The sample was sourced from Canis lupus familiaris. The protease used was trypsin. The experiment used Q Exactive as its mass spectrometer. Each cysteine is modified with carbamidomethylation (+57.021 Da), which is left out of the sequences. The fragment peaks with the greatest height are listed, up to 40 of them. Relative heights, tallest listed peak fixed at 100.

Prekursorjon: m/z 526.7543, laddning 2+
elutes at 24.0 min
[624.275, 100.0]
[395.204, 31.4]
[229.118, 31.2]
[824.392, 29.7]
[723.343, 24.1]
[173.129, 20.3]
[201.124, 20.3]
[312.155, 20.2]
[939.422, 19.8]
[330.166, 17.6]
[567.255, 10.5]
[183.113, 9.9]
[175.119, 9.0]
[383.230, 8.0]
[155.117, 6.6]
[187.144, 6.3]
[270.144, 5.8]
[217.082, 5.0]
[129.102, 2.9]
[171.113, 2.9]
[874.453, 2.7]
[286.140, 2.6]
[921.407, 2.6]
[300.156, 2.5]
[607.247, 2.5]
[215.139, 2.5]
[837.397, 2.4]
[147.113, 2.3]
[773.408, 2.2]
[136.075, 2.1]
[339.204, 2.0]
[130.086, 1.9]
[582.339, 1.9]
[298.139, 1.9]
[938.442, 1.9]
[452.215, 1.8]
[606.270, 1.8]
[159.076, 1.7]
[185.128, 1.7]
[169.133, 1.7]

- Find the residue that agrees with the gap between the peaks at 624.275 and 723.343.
  The match is valine (V): gap 99.068, residue mass 99.068.

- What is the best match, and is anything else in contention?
  LDTVGGDGYR (confidence 99%)

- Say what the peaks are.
  624.275 (y6), 395.204 (y3), 229.118 (b2), 824.392 (y8), 723.343 (y7), 201.124 (a2), 312.155 (b3-18), 939.422 (y9), 330.166 (b3), 567.255 (y5), 175.119 (y1), 217.082 (internal-DT), 921.407 (y9-18), 607.247 (y6-17), 136.075 (immonium Y)